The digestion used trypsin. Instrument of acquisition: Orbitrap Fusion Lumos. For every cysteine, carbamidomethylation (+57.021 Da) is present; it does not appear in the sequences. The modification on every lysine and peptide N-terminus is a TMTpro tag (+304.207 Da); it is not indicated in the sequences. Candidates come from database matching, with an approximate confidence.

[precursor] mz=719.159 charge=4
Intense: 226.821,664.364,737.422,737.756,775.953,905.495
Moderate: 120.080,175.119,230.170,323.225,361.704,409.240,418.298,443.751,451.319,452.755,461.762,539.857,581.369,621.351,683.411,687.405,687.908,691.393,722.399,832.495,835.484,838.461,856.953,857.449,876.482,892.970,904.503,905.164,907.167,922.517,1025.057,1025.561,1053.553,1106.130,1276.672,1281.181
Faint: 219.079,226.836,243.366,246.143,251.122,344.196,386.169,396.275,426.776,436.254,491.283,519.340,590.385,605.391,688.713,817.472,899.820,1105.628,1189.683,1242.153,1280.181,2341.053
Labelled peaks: [(175.119, "y1+ +R"), (396.275, "y4++ +KLA"), (581.369, "y8++"), (687.405, "y10++ +PD"), (1105.628, "y17++"), (737.422, "y17+++"), (436.254, "b1+ +M"), (664.364, "b3+ +LD"), (856.953, "b12++"), (857.449, "b5-H2O+"), (687.908, "y10++ 13C")]
Sequence: MLDPNLLRNEPDAVAEKLAR (0.90)
Modifications: only the fixed ones | Chemical formula: C113[13C]14H215N31[15N]4O37S | Observed mass: 2872.607 Da